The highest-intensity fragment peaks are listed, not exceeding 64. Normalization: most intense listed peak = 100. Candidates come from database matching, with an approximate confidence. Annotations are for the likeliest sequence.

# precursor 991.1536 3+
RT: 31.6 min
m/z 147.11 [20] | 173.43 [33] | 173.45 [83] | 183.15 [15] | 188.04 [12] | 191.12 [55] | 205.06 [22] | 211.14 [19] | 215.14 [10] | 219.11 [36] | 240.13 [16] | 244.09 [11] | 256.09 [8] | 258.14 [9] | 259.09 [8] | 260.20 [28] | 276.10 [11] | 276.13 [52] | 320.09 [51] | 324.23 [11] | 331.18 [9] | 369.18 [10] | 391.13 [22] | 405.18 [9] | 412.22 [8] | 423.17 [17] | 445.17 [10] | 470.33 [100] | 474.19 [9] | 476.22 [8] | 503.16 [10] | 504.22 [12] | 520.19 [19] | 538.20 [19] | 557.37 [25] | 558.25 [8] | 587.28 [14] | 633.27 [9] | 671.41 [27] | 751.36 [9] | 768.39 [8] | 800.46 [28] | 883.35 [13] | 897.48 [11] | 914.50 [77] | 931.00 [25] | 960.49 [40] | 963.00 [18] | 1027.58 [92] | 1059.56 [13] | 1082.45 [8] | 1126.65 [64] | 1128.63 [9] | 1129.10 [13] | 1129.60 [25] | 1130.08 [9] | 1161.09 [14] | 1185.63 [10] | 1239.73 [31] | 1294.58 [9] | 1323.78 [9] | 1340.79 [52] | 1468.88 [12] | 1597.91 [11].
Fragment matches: y4 = 470.33, y9 = 1027.58, y8 = 914.50, y10 = 1126.65, a2 = 191.12, b3 = 276.13, y12 = 1340.79, internal GM[Oxidation]D = 320.09, b2 = 219.11, y11 = 1239.73, y2 = 260.20, y7 = 800.46, y6 = 671.41, y20-CH4SO++ isotope = 1129.60, y5 = 557.37, internal AGM[Oxidation]D = 391.13, internal GM[Oxidation] = 205.06, y1 = 147.11, b5-H2O = 520.19, b5 = 538.20, internal PI = 211.14, b4 = 423.17, internal EK-H2O = 240.13, internal PI-CO = 183.15, y20++ = 1161.09, b6-CH4SO = 587.28, y20-CH4SO++ = 1129.10, y13 = 1468.88, y14 = 1597.91, internal NE = 244.09, internal AGM[Oxidation] = 276.10, internal PII = 324.23, internal TL = 215.14, internal NENS = 445.17, internal EK = 258.14, b6-H2O = 633.27, internal EE = 259.09
Interpretation: FAGM[Oxidation]DLGM[Oxidation]NFEEEKTLVINENSPIIK - 0.99
Formula: C130H207N31O44S2
Mass error: +1.2 ppm
Matched intensity: 72%
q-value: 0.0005
From protein: Heat shock protein 90 (Heat shock protein HtpG)(High temperature protein G) (htpG, Q18D10)
Location: 565-590

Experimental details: Organism of origin: Clostridioides difficile 630. RNA-binding proteins of Clostridium difficile strain 630 were captured from cell lysate with biotinylated bait RNAs on streptavidin beads and identified by mass spectrometry. Experimental condition: strain: 630; material: cell lysate; extract: RNA-bait pull-down eluate (streptavidin beads). The enzyme used for digestion was trypsin. These are HCD spectra acquired on Orbitrap Fusion.